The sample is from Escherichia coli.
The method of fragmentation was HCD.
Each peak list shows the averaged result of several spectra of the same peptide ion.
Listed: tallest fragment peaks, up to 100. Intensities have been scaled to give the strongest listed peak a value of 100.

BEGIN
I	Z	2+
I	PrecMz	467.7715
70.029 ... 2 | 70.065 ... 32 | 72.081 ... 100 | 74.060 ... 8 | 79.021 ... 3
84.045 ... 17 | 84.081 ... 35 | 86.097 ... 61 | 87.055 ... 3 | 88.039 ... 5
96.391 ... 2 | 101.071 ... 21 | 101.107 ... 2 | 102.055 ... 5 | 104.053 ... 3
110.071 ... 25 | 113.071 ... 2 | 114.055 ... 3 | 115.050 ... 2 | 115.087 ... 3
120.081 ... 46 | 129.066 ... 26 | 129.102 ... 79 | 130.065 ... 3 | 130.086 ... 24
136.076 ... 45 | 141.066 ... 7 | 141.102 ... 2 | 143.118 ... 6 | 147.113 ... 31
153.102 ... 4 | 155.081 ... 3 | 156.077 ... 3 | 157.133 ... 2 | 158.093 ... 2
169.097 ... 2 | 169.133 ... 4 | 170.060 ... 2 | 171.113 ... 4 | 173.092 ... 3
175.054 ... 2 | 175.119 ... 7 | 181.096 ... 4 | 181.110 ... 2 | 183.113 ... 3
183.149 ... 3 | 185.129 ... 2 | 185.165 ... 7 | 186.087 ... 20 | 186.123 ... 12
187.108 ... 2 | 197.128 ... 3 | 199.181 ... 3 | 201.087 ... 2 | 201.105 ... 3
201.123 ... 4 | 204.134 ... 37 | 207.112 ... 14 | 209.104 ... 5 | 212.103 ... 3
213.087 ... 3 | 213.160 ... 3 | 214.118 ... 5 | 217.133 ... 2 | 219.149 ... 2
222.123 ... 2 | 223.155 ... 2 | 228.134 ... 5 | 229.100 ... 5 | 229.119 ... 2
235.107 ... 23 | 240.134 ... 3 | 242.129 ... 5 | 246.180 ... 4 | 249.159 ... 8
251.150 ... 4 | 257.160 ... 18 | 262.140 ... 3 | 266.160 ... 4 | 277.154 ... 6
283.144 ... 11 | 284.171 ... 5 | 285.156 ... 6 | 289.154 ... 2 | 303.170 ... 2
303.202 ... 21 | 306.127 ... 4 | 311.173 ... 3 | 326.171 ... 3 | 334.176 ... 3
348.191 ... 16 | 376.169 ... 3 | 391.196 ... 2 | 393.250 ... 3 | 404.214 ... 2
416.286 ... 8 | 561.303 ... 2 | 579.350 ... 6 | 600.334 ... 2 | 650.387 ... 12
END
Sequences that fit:
1. AGGVAYLVGK, very strong, 99%
Mods: none | Chemical formula: C43H71N11O12 | Bond coverage: 8 of 9 | Order taken from the database: A1-G2
Peaks accounted for:
V immonium 72.08
K-NH3 immonium 84.08
L/I immonium 86.10
internal GG-CO 87.06
a2+ 101.07
K immonium 101.11
internal GG 115.05
b2+ 129.07
y1-H2O+ 129.10
y1-NH3+ 130.09
Y immonium 136.08
internal VA-CO 143.12
y1+ 147.11
a3+ 158.09
internal VA 171.11
internal LV-CO 185.17
b3+ 186.09
y2-H2O+ 186.12
y2-NH3+ 187.11
y2+ 204.13
internal AY-CO 207.11
internal LV 213.16
internal GGV 214.12
internal GVA 228.13
internal AY 235.11
internal YL-CO 249.16
a4+ 257.16
internal YL 277.15
b4+ 285.16
y3+ 303.20
internal VAY 334.18
internal AYL 348.19
internal GVAY 391.20
y4+ 416.29
y5+ 579.35
y6+ 650.39